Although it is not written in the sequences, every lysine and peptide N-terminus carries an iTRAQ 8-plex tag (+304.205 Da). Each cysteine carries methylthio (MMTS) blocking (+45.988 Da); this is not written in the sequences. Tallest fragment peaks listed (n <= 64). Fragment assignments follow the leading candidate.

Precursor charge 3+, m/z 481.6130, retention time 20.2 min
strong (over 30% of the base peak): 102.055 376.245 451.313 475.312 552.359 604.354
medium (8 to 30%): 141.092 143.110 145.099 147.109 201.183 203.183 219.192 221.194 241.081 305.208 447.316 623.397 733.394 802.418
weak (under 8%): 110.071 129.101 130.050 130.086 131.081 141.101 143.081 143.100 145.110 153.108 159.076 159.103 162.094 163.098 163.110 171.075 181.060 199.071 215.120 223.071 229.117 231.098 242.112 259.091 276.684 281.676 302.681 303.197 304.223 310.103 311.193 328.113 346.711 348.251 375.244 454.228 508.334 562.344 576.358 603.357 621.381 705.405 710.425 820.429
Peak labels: immonium E (102.055), internal-SA-CO (131.081), internal-SA (159.076), internal-VE (229.117), internal-EE-H2O (241.081), internal-EE (259.091), y2²⁺ (276.684), y3-H2O²⁺ (303.197), tag ion (305.208), y4-H2O²⁺ (346.711), a1 (348.251), b1 (376.245), a2 (447.316), y1 (451.313), b2 (475.312), y2 (552.359), a3 (576.358), b3 (604.354), y3 (623.397), a4 (705.405), y4 (710.425), b4 (733.394), b5-H2O (802.418), b5 (820.429)
Leading candidate: AVEESATK
Estimated probability: 99%
Modifications: only the fixed ones | Elemental formula: C48[13C]14H107N15[15N]2O21 | Error: -4.6 ppm | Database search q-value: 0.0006 | Measured neutral mass: 1441.817 Da

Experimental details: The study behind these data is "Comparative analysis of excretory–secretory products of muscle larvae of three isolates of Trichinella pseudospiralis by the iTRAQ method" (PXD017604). The sample was taken from Trichinella pseudospiralis. Recorded for this sample: material: excretory-secretory products of muscle larvae; time: muscle larva stage; isolates mixed: USA, Australia, Russia (2 channels each). Proteins were cut into peptides with trypsin. For these measurements the instrument was Q Exactive.